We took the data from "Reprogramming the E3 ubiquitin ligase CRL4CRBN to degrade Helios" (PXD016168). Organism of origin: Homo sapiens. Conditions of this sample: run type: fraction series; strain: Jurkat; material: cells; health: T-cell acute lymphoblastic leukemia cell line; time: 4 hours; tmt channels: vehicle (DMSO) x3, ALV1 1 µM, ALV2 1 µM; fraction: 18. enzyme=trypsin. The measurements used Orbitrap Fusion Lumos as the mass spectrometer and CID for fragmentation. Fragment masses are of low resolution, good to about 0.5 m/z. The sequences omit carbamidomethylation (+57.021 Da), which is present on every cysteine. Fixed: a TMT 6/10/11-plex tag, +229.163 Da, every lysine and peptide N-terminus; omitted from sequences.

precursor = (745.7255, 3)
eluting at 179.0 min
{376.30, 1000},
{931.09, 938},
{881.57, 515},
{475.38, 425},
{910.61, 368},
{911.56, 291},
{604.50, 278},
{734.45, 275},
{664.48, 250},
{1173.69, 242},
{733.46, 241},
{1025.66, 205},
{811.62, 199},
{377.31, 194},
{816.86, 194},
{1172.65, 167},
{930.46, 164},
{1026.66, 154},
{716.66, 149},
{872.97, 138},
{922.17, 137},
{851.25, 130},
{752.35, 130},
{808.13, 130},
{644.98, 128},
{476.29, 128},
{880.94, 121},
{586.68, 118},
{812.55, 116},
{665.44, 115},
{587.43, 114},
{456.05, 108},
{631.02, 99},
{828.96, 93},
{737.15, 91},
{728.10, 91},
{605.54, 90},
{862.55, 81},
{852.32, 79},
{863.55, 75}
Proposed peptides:
* TGYIFVDFSNEEEVK (confidence 99%)
Molecular formula: C97[13C]8H157N19[15N]2O32
Theoretical neutral mass: 2234.1513 Da
Precursor mass error: +1.5 ppm
Matched intensity: 50%
Bonds covered: 10 of 14
Order taken from the database: T1-I4, S9-N10
Matched peaks:
{376.30, 1000} <y1>,
{931.09, 938} <?>,
{881.57, 515} <?>,
{475.38, 425} <y2>,
{910.61, 368} <b6>,
{911.56, 291} <?>,
{604.50, 278} <y3>,
{734.45, 275} <?>,
{664.48, 250} <b4>,
{1173.69, 242} <?>,
{733.46, 241} <y4>,
{1025.66, 205} <b7>,
{811.62, 199} <b5>,
{377.31, 194} <y1 isotope>,
{816.86, 194} <?>,
{1172.65, 167} <b8>,
{930.46, 164} <b14 2+>,
{1026.66, 154} <b7 isotope>,
{716.66, 149} <?>,
{872.97, 138} <?>,
{922.17, 137} <?>,
{851.25, 130} <?>,
{752.35, 130} <?>,
{808.13, 130} <?>,
{644.98, 128} <?>,
{476.29, 128} <y2 isotope>,
{880.94, 121} <b13 2+>,
{586.68, 118} <?>,
{812.55, 116} <b5 isotope>,
{665.44, 115} <b4 isotope>,
{587.43, 114} <?>,
{456.05, 108} <?>,
{631.02, 99} <?>,
{828.96, 93} <?>,
{737.15, 91} <?>,
{728.10, 91} <?>,
{605.54, 90} <y3 isotope>,
{862.55, 81} <y5>,
{852.32, 79} <?>,
{863.55, 75} <?>